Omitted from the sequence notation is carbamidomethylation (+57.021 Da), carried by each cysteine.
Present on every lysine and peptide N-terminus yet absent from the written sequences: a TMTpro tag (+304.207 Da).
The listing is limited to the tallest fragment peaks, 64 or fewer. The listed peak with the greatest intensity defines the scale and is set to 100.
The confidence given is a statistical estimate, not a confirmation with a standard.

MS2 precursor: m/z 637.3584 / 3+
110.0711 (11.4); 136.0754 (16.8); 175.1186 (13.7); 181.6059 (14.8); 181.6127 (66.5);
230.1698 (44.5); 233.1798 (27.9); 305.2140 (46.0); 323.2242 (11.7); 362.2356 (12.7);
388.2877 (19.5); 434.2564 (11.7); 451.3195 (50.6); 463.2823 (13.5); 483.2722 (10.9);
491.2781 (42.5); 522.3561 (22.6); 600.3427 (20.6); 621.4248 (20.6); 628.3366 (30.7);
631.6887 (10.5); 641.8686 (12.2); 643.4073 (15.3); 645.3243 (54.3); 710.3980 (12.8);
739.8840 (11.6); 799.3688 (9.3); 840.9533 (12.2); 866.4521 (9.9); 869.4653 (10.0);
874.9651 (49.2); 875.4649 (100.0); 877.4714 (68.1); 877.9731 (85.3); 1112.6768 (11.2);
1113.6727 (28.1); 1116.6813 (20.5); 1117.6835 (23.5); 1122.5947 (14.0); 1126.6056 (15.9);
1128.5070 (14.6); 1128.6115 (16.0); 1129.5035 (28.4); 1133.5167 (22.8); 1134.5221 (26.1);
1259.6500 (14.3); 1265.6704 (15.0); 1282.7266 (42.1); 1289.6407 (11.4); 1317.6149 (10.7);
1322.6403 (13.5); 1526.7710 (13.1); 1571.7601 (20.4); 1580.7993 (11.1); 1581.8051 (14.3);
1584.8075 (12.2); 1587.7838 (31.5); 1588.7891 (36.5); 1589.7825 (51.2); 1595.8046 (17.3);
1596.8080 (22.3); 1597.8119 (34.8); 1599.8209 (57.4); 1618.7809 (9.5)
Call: GEHPGLSIGDVAK, carrying a sodium ion in place of a proton (+21.982 Da) at an undetermined site
Probability correct: 0.90
Ions assigned:
  451.32 y1 +K
  522.36 y2 +A
  621.42 y3 +V
  1282.73 y10
  641.87 y10 2+
  710.40 y11 2+ +H
  362.24 b1 +G
  491.28 b2 +E
  628.34 b3 +H
  1289.64 b10
  645.32 b10 2+
  463.28 a2
  600.34 a3
  631.69 parent-NH3 3+
  110.07 imm(H)
  305.21 cleaved tag

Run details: This one is from Homo sapiens. Sample conditions: material: Merkel cell carcinoma cells. The peptides result from digestion with trypsin. Instrument: Orbitrap Eclipse; fragmentation: HCD.